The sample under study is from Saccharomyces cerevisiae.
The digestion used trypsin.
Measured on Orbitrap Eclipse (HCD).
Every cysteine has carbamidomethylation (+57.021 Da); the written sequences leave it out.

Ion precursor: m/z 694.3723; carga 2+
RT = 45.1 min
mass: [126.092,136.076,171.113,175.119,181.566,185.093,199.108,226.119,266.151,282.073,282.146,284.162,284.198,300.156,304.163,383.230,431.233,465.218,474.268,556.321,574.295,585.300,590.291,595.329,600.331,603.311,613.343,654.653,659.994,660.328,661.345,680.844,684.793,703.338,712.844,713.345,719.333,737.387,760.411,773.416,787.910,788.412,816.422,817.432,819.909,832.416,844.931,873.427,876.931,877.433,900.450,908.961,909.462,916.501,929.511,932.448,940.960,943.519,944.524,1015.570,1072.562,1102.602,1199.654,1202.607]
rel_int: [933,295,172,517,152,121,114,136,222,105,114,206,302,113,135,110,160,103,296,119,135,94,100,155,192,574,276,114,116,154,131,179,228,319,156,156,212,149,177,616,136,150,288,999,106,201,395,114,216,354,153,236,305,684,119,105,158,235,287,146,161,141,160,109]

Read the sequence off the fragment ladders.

The precursor is at m/z 694.3723, its charge is 2+, and its neutral mass is 1386.730 Da.

y series, reading in from the C-terminus, initial value water plus a proton (19.018):
y1 175.119: +156.101 = R
y? 556.321: +381.202 = residues left unassigned
y? 613.343: +57.022 = G
y? 760.411: +147.068 = F
y? 817.432: +57.021 = G
y? 916.501: +99.069 = V
y? 1015.570: +99.069 = V
y? 1102.602: +87.032 = S
y? 1199.654: +97.052 = P
From the final y ion to the whole peptide (MH+): 188.08 = possibly S + T (order not shown)

What the steps support is (188.08 Da)PSVVGFG(381.202 Da)R; they leave the rest open.

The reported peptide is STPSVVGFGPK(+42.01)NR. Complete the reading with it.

- ST: calculated 188.080, observed 188.08
- PK(+42.01)N: calculated 381.201, observed 381.202
The whole peptide comes to 1386.726 Da, against 1386.730 measured.

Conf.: very strong, 99%
Fragment annotation: 175.119 = y1 | 556.321 = y4 | 613.343 = y5 | 760.411 = y6 | 817.432 = y7 | 916.501 = y8 | 1015.570 = y9 | 1102.602 = y10 | 1199.654 = y11 | 600.331 = y11^2 | 832.416 = b9 | 266.151 = int PSV-H2O | 284.162 = int PSV | 383.230 = int PSVV | 126.092 = immonium K(ac)-NH3